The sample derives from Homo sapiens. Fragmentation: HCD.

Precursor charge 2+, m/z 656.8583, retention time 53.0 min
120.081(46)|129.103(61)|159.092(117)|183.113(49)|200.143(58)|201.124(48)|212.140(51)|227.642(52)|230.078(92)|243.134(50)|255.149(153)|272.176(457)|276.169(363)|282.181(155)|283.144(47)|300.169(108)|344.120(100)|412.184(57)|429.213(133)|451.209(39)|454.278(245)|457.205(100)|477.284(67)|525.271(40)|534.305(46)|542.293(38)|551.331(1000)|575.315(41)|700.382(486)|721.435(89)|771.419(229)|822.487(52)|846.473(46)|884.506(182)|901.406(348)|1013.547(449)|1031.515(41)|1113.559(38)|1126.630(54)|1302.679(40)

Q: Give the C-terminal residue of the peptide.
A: Arginine [R].

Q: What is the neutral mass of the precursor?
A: Result 1311.702 Da; calc: (m/z − 1.00728) × 2.

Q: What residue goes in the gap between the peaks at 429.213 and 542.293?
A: The two peaks differ by 113.080; this matches leucine or isoleucine (L/I), residue mass 113.084.

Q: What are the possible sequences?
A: WIELAPLSMPR
Estimated probability: 99%

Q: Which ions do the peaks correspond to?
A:
ion	m/z
imm. W	159.092
LS-18 internal	183.113
LS internal	201.124
IE internal	243.134
y2-17	255.149
y2	272.176
LAP internal	282.181
b2	300.169
b3	429.213
b4	542.293
y6	700.382
y7	771.419
y8	884.506
y9	1013.547
y10	1126.630

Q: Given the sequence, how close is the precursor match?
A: That is an error of +0.9 ppm, since the calculated m/z is 656.8577.